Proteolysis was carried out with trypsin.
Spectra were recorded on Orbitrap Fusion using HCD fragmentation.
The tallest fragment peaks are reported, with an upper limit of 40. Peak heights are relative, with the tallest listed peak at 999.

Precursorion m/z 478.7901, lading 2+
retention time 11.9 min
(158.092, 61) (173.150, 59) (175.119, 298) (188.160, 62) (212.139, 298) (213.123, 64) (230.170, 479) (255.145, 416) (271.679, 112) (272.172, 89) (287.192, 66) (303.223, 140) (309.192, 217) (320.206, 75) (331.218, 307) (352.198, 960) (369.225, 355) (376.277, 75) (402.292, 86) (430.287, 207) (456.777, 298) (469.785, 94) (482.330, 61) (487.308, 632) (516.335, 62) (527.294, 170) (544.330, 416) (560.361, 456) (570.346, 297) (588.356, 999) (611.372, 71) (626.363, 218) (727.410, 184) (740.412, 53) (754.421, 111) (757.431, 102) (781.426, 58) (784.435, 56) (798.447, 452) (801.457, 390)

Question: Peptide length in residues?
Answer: The peptide is 7 residues long.

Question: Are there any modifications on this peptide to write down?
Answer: Yes. Present: a TMT 6/10/11-plex tag on the N-terminus.

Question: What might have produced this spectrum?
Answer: (+229.16)-TVGTPPR (confidence 0.99)

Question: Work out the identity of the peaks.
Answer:
175.119	y1
272.172	y2
369.225	y3
527.294	y5
626.363	y6
331.218	b1
430.287	b2
487.308	b3
588.356	b4
158.092	y1-NH3
255.145	y2-NH3
352.198	y3-NH3
570.346	b4-H2O
303.223	a1
402.292	a2
560.361	a4
469.785	parent-H2O 2+
230.170	intact tag

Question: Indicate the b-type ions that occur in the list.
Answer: b1, b2, b3 and b4.

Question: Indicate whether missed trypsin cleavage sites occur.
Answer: None present.

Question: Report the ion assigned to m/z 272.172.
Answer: m/z 272.172 corresponds to y2, i.e. the last 2 residues (PR), charge 1+.

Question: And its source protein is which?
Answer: Ac1164 (Pdhx, Q7TQ85), residues 65 to 71; it is shared, with other genes numbering 1.